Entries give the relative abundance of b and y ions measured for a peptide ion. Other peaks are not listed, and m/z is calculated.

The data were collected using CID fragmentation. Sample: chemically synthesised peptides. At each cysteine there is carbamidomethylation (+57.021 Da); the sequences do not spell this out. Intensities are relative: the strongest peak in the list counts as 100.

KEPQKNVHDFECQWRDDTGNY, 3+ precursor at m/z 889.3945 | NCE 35
pic 1941.782 / 1 = y15
pic 1842.714 / 1 = y14
pic 1826.828 / 1 = b14
pic 1705.655 / 2 = y13
pic 1640.749 / 1 = b13
pic 1590.628 / 6 = y12
pic 1512.690 / 1 = b12
pic 1443.559 / 2 = y11
pic 1352.659 / 1 = b11
pic 1314.517 / 8 = y10
pic 1269.541 / 8 = y20 2+
pic 1223.617 / 1 = b10
pic 1205.019 / 100 = y19 2+
pic 1186.030 / 14 = b19 2+
pic 1157.519 / 8 = b18 2+
pic 1156.493 / 2 = y18 2+
pic 1154.486 / 3 = y9
pic 1106.995 / 32 = b17 2+
pic 1092.464 / 5 = y17 2+
pic 1076.548 / 2 = b9
pic 1049.482 / 16 = b16 2+
pic 1028.416 / 7 = y16 2+
pic 1026.427 / 8 = y8
pic 991.968 / 8 = b15 2+
pic 971.395 / 2 = y15 2+
pic 961.521 / 3 = b8
pic 921.860 / 8 = y14 2+
pic 913.918 / 10 = b14 2+
pic 853.331 / 3 = y13 2+
pic 840.348 / 14 = y7
pic 824.462 / 14 = b7
pic 820.878 / 11 = b13 2+
pic 795.818 / 1 = y12 2+
pic 756.849 / 6 = b12 2+
pic 725.394 / 2 = b6
pic 722.283 / 1 = y11 2+
pic 684.247 / 2 = y6
pic 676.833 / 11 = b11 2+
pic 657.762 / 1 = y10 2+
pic 612.312 / 5 = b10 2+
pic 611.351 / 2 = b5
pic 569.220 / 2 = y5
pic 538.778 / 8 = b9 2+
pic 513.717 / 1 = y8 2+
pic 483.256 / 1 = b4
pic 481.264 / 4 = b8 2+
pic 454.193 / 3 = y4
pic 412.735 / 1 = b7 2+
pic 363.201 / 1 = b6 2+
pic 355.198 / 1 = b3
pic 353.146 / 1 = y3
pic 306.179 / 1 = b5 2+
pic 296.124 / 1 = y2
pic 258.145 / 1 = b2

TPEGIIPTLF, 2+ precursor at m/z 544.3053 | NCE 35
pic 986.556 / 1 = y9
pic 922.524 / 100 = b9
pic 809.440 / 22 = b8
pic 760.460 / 1 = y7
pic 708.393 / 1 = b7
pic 703.439 / 1 = y6
pic 611.340 / 90 = b6
pic 590.355 / 81 = y5
pic 498.256 / 70 = b5
pic 477.271 / 71 = y4
pic 385.172 / 1 = b4
pic 380.218 / 1 = y3
pic 328.150 / 1 = b3
pic 279.170 / 11 = y2
pic 199.108 / 1 = b2
pic 166.086 / 28 = y1

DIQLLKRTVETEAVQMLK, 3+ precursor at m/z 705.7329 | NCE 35
pic 1724.954 / 1 = b15
pic 1645.931 / 1 = y14
pic 1596.896 / 1 = b14
pic 1497.827 / 1 = b13
pic 1426.790 / 1 = b12
pic 1297.747 / 2 = b11
pic 1248.650 / 4 = y11
pic 1196.700 / 2 = b10
pic 1147.603 / 5 = y10
pic 1067.657 / 7 = b9
pic 1048.534 / 22 = y9
pic 1000.582 / 2 = y17 2+
pic 985.043 / 22 = b17 2+
pic 968.589 / 6 = b8
pic 944.040 / 45 = y16 2+
pic 928.501 / 27 = b16 2+
pic 919.492 / 45 = y8
pic 880.011 / 100 = y15 2+
pic 867.541 / 7 = b7
pic 862.981 / 24 = b15 2+
pic 823.469 / 79 = y14 2+
pic 818.444 / 17 = y7
pic 766.927 / 48 = y13 2+
pic 749.417 / 17 = b13 2+
pic 713.899 / 11 = b12 2+
pic 711.440 / 10 = b6
pic 689.401 / 35 = y6
pic 649.377 / 15 = b11 2+
pic 624.829 / 10 = y11 2+
pic 618.364 / 27 = y5
pic 598.854 / 18 = b10 2+
pic 583.345 / 24 = b5
pic 574.305 / 18 = y10 2+
pic 534.332 / 12 = b9 2+
pic 519.296 / 9 = y4
pic 470.261 / 29 = b4
pic 460.250 / 3 = y8 2+
pic 434.274 / 5 = b7 2+
pic 391.237 / 5 = y3
pic 357.177 / 28 = b3
pic 356.224 / 2 = b6 2+
pic 345.204 / 2 = y6 2+
pic 260.197 / 10 = y2
pic 260.152 / 10 = y4 2+
pic 229.118 / 11 = b2

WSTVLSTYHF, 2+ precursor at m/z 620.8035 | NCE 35
pic 1075.521 / 2 = b9
pic 1054.520 / 11 = y9
pic 967.488 / 66 = y8
pic 938.462 / 1 = b8
pic 866.441 / 31 = y7
pic 775.398 / 2 = b7
pic 767.372 / 100 = y6
pic 674.351 / 4 = b6
pic 654.288 / 98 = y5
pic 587.319 / 24 = b5
pic 567.256 / 32 = y4
pic 538.264 / 21 = b9 2+
pic 484.248 / 5 = y8 2+
pic 474.235 / 14 = b4
pic 466.208 / 30 = y3
pic 433.724 / 1 = y7 2+
pic 384.190 / 2 = y6 2+
pic 375.166 / 5 = b3
pic 303.145 / 10 = y2
pic 274.119 / 18 = b2